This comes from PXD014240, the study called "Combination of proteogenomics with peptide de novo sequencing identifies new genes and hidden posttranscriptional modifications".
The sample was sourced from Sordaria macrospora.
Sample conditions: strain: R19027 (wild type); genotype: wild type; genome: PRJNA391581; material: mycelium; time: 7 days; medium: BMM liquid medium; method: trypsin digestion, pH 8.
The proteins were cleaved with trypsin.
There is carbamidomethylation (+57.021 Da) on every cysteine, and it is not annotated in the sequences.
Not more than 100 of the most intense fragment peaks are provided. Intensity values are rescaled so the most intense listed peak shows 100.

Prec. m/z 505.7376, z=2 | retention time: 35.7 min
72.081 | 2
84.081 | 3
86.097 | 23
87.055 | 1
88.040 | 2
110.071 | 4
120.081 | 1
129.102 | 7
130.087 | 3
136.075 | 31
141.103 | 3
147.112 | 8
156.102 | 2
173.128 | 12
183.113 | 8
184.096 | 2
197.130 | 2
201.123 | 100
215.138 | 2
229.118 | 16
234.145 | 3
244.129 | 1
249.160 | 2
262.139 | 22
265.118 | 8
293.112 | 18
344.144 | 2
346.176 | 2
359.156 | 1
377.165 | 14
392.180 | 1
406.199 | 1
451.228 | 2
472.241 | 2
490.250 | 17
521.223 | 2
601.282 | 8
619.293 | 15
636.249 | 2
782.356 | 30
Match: DLYEIDDK [confident]
Chemical formula: C44H67N9O18
Theoretical neutral mass: 1009.4604 Da
From protein: Phosphoribosylaminoimidazole-succinocarboxamide synthase (SMACR_02892, A0A8S8ZIL8)
Location: 24-31
Measured neutral mass: 1009.461 Da
Stretches of unproven order: D1-L2
Peak annotations:
y1: 147.112
y2: 262.139
y3: 377.165
y4: 490.250
y5: 619.293
y6: 782.356
b2: 229.118
b3: 392.180
b4: 521.223
y1-H2O: 129.102
y1-NH3: 130.087
y2-H2O: 244.129
y3-H2O: 359.156
y4-H2O: 472.241
y5-H2O: 601.282
a1: 88.040
a2: 201.123
int YE-CO: 265.118
int YE: 293.112
int IDD: 344.144
int LYE: 406.199
imm(K-NH3): 84.081
imm(L/I): 86.097
imm(Y): 136.075